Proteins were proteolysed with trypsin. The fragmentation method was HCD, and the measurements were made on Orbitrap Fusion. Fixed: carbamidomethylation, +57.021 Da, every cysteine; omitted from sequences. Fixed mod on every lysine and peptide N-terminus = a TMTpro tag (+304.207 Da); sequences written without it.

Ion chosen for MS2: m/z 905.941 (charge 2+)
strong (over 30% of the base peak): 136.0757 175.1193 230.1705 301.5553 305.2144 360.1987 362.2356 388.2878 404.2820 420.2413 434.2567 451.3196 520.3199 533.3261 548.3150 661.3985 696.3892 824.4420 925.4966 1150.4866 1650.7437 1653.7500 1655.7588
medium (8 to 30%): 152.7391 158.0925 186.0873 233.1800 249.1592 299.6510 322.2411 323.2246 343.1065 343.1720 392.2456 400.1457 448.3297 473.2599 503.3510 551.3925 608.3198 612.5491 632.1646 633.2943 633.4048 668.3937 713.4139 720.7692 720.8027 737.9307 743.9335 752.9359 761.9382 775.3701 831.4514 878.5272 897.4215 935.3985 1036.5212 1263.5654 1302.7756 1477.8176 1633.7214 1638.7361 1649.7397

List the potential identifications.
GWLSQCAASGENAR (confident, 99%)

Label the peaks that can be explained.
158.09 (y1-NH3), 175.12 (y1), 305.21 (tag ion), 343.17 (y3-NH3), 360.20 (y3), 362.24 (b1), 520.32 (a2), 548.32 (b2), 633.29 (y6), 633.40 (a3), 661.40 (b3), 775.37 (y8), 935.40 (y9), 1036.52 (b6), 1150.49 (y11), 1263.57 (y12)